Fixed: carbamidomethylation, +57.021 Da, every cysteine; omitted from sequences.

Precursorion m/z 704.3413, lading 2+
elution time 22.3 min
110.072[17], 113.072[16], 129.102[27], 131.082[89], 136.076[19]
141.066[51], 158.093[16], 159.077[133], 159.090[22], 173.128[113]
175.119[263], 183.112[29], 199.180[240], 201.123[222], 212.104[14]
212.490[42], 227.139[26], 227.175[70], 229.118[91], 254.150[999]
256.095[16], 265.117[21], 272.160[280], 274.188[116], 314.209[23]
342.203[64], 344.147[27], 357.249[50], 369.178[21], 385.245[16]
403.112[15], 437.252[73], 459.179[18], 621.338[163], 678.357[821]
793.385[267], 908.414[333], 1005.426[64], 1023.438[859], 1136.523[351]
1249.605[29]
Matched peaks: y1 +R 175.119, y2 +V 274.188, y3 +Y 437.252, y5 +PS 621.338, y6 +G 678.357, y7 +D 793.385, y8 +D 908.414, y9 +D 1023.438, y10 +L 1136.523, y11 +L 1249.605, b2 +AS 159.077, b3 +L 272.160, b4 +L 385.245, y1-17 158.093, y9-18 1005.426, b2-18 141.066, b3-18 254.150, a2 131.082, a4 357.249, int. SL-28 173.128, int. SL-18 183.112, int. LL-28 199.180, int. SL 201.123, int. LL 227.175, int. LD 229.118, int. SLL 314.209, int. LLD 342.203, int. LDD 344.147, int. DDDG 403.112, imm(Y) 136.076
Putative peptide: ASLLDDDGPSYVR 99%
Theoretical neutral mass: 1406.6678 Da
Intensity explained: 96%
Cleavages seen: 10 of 12
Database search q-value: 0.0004
Precursor neutral mass: 1406.668 Da

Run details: Digestion of the proteins employed trypsin. MS/MS acquired on Q Exactive.